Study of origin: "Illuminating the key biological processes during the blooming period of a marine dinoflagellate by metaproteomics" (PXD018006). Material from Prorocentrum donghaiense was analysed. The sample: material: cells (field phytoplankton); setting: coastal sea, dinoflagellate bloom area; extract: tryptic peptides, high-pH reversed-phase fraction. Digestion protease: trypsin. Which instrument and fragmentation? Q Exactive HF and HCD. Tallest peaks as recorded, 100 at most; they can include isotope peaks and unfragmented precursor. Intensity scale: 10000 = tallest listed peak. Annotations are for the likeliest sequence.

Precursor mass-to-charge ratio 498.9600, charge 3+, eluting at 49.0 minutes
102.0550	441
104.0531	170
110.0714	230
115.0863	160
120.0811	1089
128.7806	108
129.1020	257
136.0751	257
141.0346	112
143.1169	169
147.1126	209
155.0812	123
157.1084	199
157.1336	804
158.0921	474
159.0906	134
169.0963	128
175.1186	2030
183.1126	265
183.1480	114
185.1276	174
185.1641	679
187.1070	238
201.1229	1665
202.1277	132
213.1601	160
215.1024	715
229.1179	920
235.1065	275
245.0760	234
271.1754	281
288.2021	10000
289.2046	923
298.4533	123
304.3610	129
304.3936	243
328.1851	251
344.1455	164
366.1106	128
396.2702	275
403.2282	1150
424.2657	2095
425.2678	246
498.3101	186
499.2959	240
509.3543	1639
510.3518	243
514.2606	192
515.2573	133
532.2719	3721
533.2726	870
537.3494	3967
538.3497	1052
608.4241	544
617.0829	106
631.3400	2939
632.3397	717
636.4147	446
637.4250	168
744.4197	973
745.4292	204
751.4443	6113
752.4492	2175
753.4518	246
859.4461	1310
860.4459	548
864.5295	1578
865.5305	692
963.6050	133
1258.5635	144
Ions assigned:
y1 +R: 175.1186
y2 +I: 288.2021
y3 +D: 403.2282
y4 +E: 532.2719
y5 +V: 631.3400
y6 +L: 744.4197
y7 +D: 859.4461
b4: 424.2657
b5 +I: 537.3494
b6 +V: 636.4147
b7 +D: 751.4443
b8 +L: 864.5295
b9 +V: 963.6050
y1-18: 157.1084
y1-17: 158.0921
y2-17: 271.1754
y4-18: 514.2606
a4: 396.2702
a5: 509.3543
a6: 608.4241
PG internal: 155.0812
IV-28 internal: 185.1641
VD-28 internal: 187.1070
DL-28 internal: 201.1229
IV internal: 213.1601
VD internal: 215.1024
DL internal: 229.1179
ED internal: 245.0760
IVD internal: 328.1851
VED internal: 344.1455
immonium E: 102.0550
DL-28 internal 13C: 202.1277
y2 13C: 289.2046
b4 13C: 425.2678
y4 13C: 533.2726
b5 13C: 538.3497
y5 13C: 632.3397
y6 13C: 745.4292
b7 13C: 752.4492
b7 13C2: 753.4518
y7 13C: 860.4459
b8 13C: 865.5305
Best hit: RPGLIVDLVEDIR, 99%
Precursor mass error: +1.1 ppm
Intensity explained: 89%
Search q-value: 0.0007
Order not fixed by the main ion series: R1-L4